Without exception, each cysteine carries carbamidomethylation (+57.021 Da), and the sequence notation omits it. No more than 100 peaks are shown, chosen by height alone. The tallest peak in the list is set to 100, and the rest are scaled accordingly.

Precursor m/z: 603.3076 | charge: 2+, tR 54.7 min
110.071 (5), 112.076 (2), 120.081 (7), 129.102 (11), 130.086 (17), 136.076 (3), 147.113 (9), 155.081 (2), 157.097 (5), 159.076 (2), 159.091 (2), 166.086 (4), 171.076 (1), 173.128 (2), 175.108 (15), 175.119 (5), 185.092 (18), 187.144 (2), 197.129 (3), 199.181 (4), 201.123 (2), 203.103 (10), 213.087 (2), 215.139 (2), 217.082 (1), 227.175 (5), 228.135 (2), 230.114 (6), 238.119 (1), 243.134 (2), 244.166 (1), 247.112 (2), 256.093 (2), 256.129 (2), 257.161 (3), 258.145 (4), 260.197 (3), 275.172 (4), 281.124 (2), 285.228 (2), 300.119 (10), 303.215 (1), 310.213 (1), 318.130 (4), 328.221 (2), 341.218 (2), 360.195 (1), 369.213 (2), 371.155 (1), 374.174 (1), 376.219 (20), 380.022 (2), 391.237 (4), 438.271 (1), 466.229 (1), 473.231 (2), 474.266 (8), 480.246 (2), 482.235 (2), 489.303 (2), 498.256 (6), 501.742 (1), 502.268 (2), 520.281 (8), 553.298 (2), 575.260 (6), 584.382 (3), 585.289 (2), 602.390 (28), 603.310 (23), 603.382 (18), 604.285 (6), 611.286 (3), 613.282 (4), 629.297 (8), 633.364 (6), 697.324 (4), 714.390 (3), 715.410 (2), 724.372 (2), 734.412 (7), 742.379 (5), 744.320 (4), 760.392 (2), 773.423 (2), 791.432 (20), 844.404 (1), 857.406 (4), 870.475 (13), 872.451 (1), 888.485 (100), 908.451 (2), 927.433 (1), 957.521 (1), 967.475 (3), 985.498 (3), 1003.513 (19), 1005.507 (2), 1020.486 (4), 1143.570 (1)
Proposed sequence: TTDPGTIEMLK, probability 99%
Modifications: none
Theoretical neutral mass: 1204.6009 Da
Error: -0.2 ppm
Bonds covered: 9 of 10
Precursor neutral mass: 1204.601 Da
Order taken from the database: none
Fragment matches: y1 +K = 147.113, y2 +L = 260.197, y3 +M = 391.237, y4 +E = 520.281, y5 +I = 633.364, y6 +T = 734.412, y7 +G = 791.432, y8 +P = 888.485, y9 +D = 1003.513, b2 +TT = 203.103, b3 +D = 318.130, y1-H2O = 129.102, y1-NH3 = 130.086, y4-H2O = 502.268, y7-H2O = 773.423, y8-H2O = 870.475, y9-H2O = 985.498, b2-H2O = 185.092, b3-H2O = 300.119, a2 = 175.108, parent²⁺ = 603.310, internal PG = 155.081, internal GT = 159.076, internal TI-CO = 187.144, internal TI-H2O = 197.129, internal DP = 213.087, internal TI = 215.139, internal TD = 217.082, internal PGT-H2O = 238.119, internal IE = 243.134, internal PGT = 256.129, internal PGTI = 369.213, internal TDPG = 371.155, internal IEM = 374.174, internal PGTIE = 498.256, internal PGTIEM = 629.297

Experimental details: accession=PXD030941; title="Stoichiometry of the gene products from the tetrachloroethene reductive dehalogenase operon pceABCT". Enzyme used for proteolysis: trypsin. Data were collected on Orbitrap Exploris 480.